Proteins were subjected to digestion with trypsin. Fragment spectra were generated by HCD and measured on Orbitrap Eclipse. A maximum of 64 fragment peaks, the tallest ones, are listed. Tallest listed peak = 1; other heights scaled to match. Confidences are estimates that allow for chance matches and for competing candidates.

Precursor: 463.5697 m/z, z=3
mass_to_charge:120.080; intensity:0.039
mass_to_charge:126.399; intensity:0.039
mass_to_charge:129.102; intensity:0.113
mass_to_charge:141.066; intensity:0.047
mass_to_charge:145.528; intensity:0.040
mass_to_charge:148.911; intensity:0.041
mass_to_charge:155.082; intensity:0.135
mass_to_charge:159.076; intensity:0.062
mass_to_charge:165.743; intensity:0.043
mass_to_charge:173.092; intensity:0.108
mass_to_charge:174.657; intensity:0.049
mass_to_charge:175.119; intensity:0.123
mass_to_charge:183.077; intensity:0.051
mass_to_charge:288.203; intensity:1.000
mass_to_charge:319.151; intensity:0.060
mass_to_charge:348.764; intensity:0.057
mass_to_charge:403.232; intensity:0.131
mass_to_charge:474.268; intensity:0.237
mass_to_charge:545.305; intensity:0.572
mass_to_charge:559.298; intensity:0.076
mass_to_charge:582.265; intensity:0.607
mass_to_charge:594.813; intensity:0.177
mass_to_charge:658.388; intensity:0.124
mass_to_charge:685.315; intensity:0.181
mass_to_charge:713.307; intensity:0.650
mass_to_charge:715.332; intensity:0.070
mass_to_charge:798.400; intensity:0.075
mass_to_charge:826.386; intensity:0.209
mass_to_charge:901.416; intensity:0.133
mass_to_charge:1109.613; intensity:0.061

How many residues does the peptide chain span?
13 residues in total.

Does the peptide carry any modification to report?
No reportable modification.

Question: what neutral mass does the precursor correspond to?
1387.687 Da, i.e. (m/z − 1.00728) × 3.

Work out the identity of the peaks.
- a2, 173.092
- y1, 175.119
- b2-H2O, 183.077
- y2, 288.203
- y3, 403.232
- y4, 474.268
- y5, 545.305
- y10++, 559.298
- b6-H2O, 582.265
- y11++, 594.813
- y6, 658.388
- b7-H2O, 713.307
- b8-H2O, 826.386

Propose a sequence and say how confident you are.
1) EAAGRDMLAADLR | 99%

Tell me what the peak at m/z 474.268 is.
m/z 474.268 represents y4, namely the last 4 residues (ADLR), charge 1+.

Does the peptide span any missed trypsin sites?
The count is 1, after R5.

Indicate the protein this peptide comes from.
Protein mono-ADP-ribosyltransferase PARP16 (PARP16, Q8N5Y8), residues 11 to 23.